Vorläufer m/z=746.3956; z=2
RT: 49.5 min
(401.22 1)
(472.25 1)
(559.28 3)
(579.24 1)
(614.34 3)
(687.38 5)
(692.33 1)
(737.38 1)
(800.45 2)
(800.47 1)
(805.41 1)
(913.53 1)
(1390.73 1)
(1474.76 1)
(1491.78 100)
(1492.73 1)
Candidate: TYGEQLLKSAPER (very strong, 99%)
Modified residues: none | Bonds covered: 8 of 12 | Source protein: Internal (Core) protein (A0A6M4B765)
Assigned peaks: 401.22 y3, 472.25 y4, 559.28 y5, 687.38 y6, 800.45 y7, 913.53 y8, 614.34 y11++, 1390.73 y12, 579.24 b5, 692.33 b6, 805.41 b7, 737.38 precursor-H2O++, 1491.78 precursor

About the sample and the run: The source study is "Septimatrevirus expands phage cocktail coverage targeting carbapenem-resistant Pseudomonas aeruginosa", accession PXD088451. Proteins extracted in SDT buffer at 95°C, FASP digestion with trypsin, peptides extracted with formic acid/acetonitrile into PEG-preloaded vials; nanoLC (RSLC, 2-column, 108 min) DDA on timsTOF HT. The digesting enzyme was trypsin. Measured on timsTOF HT.